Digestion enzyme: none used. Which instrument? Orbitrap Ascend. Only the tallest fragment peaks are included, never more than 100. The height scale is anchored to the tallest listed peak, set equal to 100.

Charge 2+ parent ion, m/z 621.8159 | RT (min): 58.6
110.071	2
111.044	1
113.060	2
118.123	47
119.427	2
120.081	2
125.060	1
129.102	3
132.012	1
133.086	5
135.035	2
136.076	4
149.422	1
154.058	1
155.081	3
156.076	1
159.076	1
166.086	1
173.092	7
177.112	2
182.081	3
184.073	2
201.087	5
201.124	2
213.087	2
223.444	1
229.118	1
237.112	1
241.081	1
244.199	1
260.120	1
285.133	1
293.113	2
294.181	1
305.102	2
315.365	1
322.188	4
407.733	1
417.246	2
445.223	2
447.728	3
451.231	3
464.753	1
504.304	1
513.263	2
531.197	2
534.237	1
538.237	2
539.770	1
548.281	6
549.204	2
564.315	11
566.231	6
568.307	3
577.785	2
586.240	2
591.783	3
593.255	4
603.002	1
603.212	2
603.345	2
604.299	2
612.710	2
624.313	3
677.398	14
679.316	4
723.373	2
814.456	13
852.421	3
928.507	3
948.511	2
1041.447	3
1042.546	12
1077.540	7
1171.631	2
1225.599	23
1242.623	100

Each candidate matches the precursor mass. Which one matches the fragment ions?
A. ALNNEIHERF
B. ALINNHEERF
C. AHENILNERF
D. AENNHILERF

Choose D, AENNHILERF.

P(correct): 99%
Fragment assignments: y(1) at 166.086; y(2) at 322.188; y(3) at 451.231; y(4) at 564.315; y(5) at 677.398; y(6) at 814.456; y(6)(2+) at 407.733; y(7) at 928.507; y(7)(2+) at 464.753; y(8) at 1042.546; b(2) at 201.087; b(5) at 566.231; b(6) at 679.316; b(9) at 1077.540; y(8)-NH3(2+) at 513.263; y(9)-NH3(2+) at 577.785; b(5)-NH3 at 549.204; a(2) at 173.092; a(5) at 538.237; parent at 1242.623; H immonium at 110.071; F immonium at 120.081